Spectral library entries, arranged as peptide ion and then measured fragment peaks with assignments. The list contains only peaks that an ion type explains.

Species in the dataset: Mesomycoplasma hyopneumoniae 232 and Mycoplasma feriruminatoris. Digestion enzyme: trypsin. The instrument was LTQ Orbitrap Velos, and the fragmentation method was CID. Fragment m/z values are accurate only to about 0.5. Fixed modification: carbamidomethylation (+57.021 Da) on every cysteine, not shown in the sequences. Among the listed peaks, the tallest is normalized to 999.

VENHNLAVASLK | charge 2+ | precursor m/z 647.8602
229.1 <49> b(2)
260.2 <76> y(2)
347.2 <187> y(3)
400.3 <67> y(4)-H2O
418.3 <283> y(4)
419.3 <38> y(4) isotope
452.3 <139> a(4)
476.9 <353> y(9)^2+
480.3 <104> b(4)
517.4 <270> y(5)
518.4 <56> y(5) isotope
534.0 <999> y(10)^2+
577.3 <59> b(5)-NH3
588.4 <372> y(6)
589.6 <477> y(11)-H2O^2+
594.4 <203> b(5)
595.4 <88> b(5) isotope
598.5 <212> y(11)^2+
690.4 <71> b(6)-NH3
701.5 <376> y(7)
702.5 <109> y(7) isotope
707.4 <147> b(6)
708.4 <55> b(6) isotope
761.4 <81> b(7)-NH3
778.4 <222> b(7)
779.4 <70> b(7) isotope
798.6 <50> y(8)-NH3
815.5 <791> y(8)
816.5 <271> y(8) isotope
849.5 <54> a(8)
877.5 <251> b(8)
878.5 <89> b(8) isotope
931.5 <54> b(9)-NH3
948.6 <139> b(9)
949.5 <65> b(9) isotope
952.6 <232> y(9)
953.6 <102> y(9) isotope
1017.6 <95> b(10)-H2O
1035.5 <93> b(10)
1036.5 <43> b(10) isotope
1066.6 <160> y(10)
1067.6 <65> y(10) isotope
1130.6 <79> b(11)-H2O
1148.6 <48> b(11)
Assignment confidence: 99%

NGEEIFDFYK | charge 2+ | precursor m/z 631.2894
284.1 <67> b(3)-NH3
301.2 <161> b(3)
310.3 <103> y(2)
413.2 <128> b(4)-NH3
430.2 <178> b(4)
457.3 <148> y(3)
515.4 <76> a(5)
526.3 <111> b(5)-NH3
543.3 <178> b(5)
572.3 <330> y(4)
573.4 <161> y(4) isotope
690.5 <86> b(6)
719.4 <999> y(5)
720.4 <263> y(5) isotope
832.5 <503> y(6)
833.6 <179> y(6) isotope
943.6 <67> y(7)-H2O
961.6 <481> y(7)
962.6 <154> y(7) isotope
1090.6 <95> y(8)
Assignment confidence: 99%

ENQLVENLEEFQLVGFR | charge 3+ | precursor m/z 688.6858
322.2 <137> y(2)
354.2 <99> b(3)-H2O
379.3 <999> y(3)
380.3 <101> y(3) isotope
467.4 <140> b(4)-H2O
478.4 <783> y(4)
479.4 <76> y(4) isotope
485.4 <84> b(4)
566.4 <110> b(5)-H2O
584.4 <417> b(5)
585.4 <75> b(5) isotope
591.5 <452> y(5)
592.5 <96> y(5) isotope
600.1 <50> b(10)^2+
713.5 <127> b(6)
714.4 <69> b(6) isotope
719.5 <214> y(6)
720.6 <60> y(6) isotope
728.6 <62> b(12)-H2O^2+
737.6 <284> b(12)^2+
741.3 <190> y(12)^2+
790.7 <82> y(13)^2+
793.9 <546> b(13)^2+
827.5 <88> b(7)
843.8 <783> b(14)^2+
866.6 <145> y(7)
872.2 <277> b(15)^2+
911.3 <48> y(15)^2+
940.7 <73> b(8)
945.5 <105> b(16)^2+
995.8 <134> y(8)
996.8 <59> y(8) isotope
1124.8 <64> y(9)
1198.7 <182> b(10)
1199.7 <101> b(10) isotope
Assignment confidence: 99%

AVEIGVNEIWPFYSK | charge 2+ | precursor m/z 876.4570
641.3 <999> y(5)
642.2 <217> y(5) isotope
683.5 <142> b(7)
791.6 <205> y(13)^2+
812.4 <185> b(8)
827.3 <796> y(6)
828.4 <217> y(6) isotope
925.5 <168> b(9)
940.6 <316> y(7)
1069.6 <147> y(8)
1111.7 <469> b(10)
1183.5 <484> y(9)
1184.4 <185> y(9) isotope
1339.7 <283> y(11)
1340.8 <140> y(11) isotope
1518.8 <220> b(13)
1519.8 <176> b(13) isotope
Assignment confidence: 99%